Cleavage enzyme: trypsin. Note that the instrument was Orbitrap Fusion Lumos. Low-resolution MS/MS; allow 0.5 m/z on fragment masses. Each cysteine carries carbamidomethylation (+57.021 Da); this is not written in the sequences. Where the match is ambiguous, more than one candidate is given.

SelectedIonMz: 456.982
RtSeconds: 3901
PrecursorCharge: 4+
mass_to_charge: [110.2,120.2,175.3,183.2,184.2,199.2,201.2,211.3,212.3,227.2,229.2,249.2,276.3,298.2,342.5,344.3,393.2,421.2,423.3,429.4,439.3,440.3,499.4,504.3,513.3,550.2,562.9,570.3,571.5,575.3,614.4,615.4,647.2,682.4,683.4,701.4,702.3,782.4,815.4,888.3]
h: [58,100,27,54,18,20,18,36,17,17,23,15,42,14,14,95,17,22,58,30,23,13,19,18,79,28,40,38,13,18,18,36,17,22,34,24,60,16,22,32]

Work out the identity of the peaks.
{"175.3": "y1 +R", "276.3": "y2 +T", "423.3": "y3 +F", "570.3": "y4 +F", "683.4": "y5 +I", "342.5": "y5^2+", "782.4": "y6 +V", "439.3": "b4", "421.2": "b4-H2O", "550.2": "b5-H2O", "647.2": "b6-H2O", "513.3": "b9-H2O^2+", "562.9": "b10-H2O^2+", "110.2": "imm H", "120.2": "imm F"}

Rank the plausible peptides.
EGDHEPLQHVIFFTR
Certainty: 99%

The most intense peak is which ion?
m/z 120.2 is labelled imm F, which refers to the immonium ion of phenylalanine.

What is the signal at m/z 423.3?
m/z 423.3 = y3; the last 3 residues (FTR), charge 1+.

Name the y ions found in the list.
y1, y2, y3, y4, y5 and y6.